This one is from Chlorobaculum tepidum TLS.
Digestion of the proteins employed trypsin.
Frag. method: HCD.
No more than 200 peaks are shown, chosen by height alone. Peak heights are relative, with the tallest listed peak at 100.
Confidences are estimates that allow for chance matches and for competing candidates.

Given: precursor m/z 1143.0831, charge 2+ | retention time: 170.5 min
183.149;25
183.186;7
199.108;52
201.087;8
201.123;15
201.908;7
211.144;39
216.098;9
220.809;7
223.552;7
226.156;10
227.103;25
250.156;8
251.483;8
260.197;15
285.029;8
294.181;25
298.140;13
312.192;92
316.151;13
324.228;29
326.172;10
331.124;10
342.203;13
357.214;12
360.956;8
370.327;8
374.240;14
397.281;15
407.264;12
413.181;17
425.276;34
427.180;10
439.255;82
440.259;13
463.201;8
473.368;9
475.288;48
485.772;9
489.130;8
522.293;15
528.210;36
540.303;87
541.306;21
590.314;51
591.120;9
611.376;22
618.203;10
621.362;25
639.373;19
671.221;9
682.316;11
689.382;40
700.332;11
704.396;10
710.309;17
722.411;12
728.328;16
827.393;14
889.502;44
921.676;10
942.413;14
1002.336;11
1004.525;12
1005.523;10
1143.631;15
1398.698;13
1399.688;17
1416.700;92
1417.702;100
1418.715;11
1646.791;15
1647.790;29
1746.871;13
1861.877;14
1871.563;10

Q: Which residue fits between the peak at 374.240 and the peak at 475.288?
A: The gap equals 101.048 and corresponds to threonine (T), which has a residue mass of 101.048.

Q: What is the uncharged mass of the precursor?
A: It is 2284.152 Da, since (m/z − 1.00728) × 2 gives that value.

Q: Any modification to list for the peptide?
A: None to report.

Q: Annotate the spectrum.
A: 183.149 int(PL-CO), 199.108 b2, 201.123 int(VT), 211.144 int(PL), 216.098 int(TN), 227.103 int(EP), 260.197 y2, 294.181 b3-H2O, 298.140 int(DVT-H2O), 312.192 b3, 316.151 int(DVT), 324.228 int(PLL), 331.124 int(DTN), 342.203 int(LLD), 357.214 y3-NH3, 374.240 y3, 397.281 a4, 407.264 b4-H2O, 413.181 int(PEW), 425.276 b4, 439.255 int(PLLD), 440.259 int(PLLD) isotope, 475.288 y4, 522.293 b5-H2O, 528.210 int(PEWD), 540.303 b5, 541.306 b5 isotope, 590.314 y5, 611.376 a6, 621.362 b6-H2O, 639.373 b6, 689.382 y6, 722.411 b7-H2O, 728.328 int(PEWDSL), 889.502 y8, 1004.525 y9, 1005.523 y9 isotope, 1398.698 y12-H2O, 1416.700 y12, 1417.702 y12 isotope, 1418.715 y12 2nd isotope, 1646.791 y14, 1647.790 y14 isotope

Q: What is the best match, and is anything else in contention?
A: TPLLDVTEPEWDSLVDTNLK
Match confidence: secure
Lower-ranked matches: none

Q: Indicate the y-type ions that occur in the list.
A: y2, y3, y4, y5, y6, y8, y9, y12 and y14.

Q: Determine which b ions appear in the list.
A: b2, b3, b4, b5 and b6.

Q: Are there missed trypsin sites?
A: Count: 0.

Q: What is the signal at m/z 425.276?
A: The ion observed at m/z 425.276 is b4. It represents the first 4 residues (TPLL), charge 1+.